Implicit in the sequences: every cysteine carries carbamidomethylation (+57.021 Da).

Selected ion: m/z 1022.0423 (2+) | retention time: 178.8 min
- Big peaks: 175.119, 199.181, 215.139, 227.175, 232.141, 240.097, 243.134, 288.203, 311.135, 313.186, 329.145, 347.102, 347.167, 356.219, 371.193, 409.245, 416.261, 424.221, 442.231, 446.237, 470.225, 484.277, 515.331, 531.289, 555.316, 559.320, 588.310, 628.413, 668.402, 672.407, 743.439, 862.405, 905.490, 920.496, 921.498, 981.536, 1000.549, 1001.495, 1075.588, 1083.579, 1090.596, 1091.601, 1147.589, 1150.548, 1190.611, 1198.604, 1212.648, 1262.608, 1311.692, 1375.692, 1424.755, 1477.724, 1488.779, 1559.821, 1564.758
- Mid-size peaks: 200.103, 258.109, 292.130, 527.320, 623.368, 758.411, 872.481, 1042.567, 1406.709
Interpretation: ILEQAIIDM(+15.99)QEDLVQLR
Match probability: 0.99
Competing matches: none
Mass error: -0.9 ppm
Bonds covered: 15 of 16
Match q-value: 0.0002
Measured neutral mass: 2042.070 Da
Annotated peaks:
m/z 175.12: y1
m/z 288.20: y2
m/z 416.26: y3
m/z 515.33: y4
m/z 628.41: y5
m/z 743.44: y6
m/z 872.48: y7
m/z 1000.55: y8
m/z 1147.59: y9
m/z 1262.61: y10
m/z 1375.69: y11
m/z 1488.78: y12
m/z 1559.82: y13
m/z 227.18: b2
m/z 356.22: b3
m/z 484.28: b4
m/z 555.32: b5
m/z 668.40: b6
m/z 1083.58: y9-CH4SO
m/z 1198.60: y10-CH4SO
m/z 1311.69: y11-CH4SO
m/z 199.18: a2
m/z 527.32: a5
m/z 311.14: int(EQA-H2O)
m/z 313.19: int(QAI)
m/z 329.15: int(EQA)
m/z 371.19: int(LEQ)
m/z 442.23: int(LEQA)

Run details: Organism of origin: Phormidium sp. OSCR. Sample details: material: cell pellet; treatment: 13C-bicarbonate (2% 13C); setting: stirred photobioreactor, 16:8 h light:dark. Proteolysis was carried out with trypsin. Acquired on Q Exactive with HCD.